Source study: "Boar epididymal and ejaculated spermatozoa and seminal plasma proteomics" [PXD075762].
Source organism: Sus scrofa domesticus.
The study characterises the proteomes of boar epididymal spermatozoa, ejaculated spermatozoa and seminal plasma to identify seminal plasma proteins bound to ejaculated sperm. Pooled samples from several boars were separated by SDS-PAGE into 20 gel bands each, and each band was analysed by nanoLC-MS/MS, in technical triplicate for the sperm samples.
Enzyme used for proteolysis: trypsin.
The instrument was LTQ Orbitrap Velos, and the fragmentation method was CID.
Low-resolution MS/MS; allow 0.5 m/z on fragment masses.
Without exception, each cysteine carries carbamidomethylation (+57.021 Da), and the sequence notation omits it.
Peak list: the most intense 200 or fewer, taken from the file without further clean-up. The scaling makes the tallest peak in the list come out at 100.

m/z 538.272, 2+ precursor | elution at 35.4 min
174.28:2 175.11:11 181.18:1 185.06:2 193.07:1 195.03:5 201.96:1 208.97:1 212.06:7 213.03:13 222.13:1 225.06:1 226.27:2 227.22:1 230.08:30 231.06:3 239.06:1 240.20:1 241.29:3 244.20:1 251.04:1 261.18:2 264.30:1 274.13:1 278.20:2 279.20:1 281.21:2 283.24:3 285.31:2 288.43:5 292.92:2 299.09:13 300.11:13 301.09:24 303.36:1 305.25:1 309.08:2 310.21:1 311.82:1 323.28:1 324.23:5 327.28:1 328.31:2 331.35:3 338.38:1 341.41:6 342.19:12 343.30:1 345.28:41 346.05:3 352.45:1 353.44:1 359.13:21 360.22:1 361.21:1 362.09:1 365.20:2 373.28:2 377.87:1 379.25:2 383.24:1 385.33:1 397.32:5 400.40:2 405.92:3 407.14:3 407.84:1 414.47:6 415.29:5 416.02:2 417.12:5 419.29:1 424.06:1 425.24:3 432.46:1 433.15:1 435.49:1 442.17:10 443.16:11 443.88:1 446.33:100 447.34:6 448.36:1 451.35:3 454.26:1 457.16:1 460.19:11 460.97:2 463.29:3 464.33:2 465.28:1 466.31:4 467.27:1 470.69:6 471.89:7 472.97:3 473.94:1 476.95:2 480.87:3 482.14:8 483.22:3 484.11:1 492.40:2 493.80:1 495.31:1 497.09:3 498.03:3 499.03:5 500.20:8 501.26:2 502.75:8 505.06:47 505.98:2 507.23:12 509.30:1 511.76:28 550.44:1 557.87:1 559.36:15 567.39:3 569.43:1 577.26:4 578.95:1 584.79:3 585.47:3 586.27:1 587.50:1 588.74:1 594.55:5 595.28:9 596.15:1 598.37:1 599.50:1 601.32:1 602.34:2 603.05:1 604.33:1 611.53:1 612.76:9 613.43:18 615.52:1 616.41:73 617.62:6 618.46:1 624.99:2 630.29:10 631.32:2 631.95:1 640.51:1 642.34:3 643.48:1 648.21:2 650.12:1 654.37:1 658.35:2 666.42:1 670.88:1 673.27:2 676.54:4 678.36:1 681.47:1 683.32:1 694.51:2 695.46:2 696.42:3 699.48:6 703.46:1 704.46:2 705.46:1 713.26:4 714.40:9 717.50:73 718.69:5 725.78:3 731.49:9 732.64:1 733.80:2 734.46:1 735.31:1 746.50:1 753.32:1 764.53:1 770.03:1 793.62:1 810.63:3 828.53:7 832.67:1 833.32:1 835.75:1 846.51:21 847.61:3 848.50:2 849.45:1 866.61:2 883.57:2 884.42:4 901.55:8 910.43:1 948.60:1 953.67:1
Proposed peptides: {"DNETGITGIR": "high"}
Monoisotopic mass: 1074.5306 Da; Bond coverage: 7 of 9; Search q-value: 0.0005; Observed mass: 1074.529 Da; Order taken from the database: D1-N2, G8-I9
Peak annotations: y(1) 175.11, b(2)-18 212.06, b(2)-17 213.03, b(2) 230.08, b(3)-17 342.19, y(3) 345.28, b(3) 359.13, b(3) M+1 360.22, b(4)-18 442.17, b(4)-17 443.16, y(4) 446.33, y(4) M+1 447.34, b(4) 460.19, b(5)-17 500.20, b(5)-17 M+1 501.26, y(5) 559.36, y(6) 616.41, b(6) 630.29, b(6) M+1 631.32, y(7)-18 699.48, b(7)-18 713.26, b(7)-17 714.40, y(7) 717.50, y(7) M+1 718.69, b(7) 731.49, b(7) M+1 732.64, y(8)-18 828.53, y(8) 846.51, y(8) M+1 847.61, b(9)-17 884.42, b(9) 901.55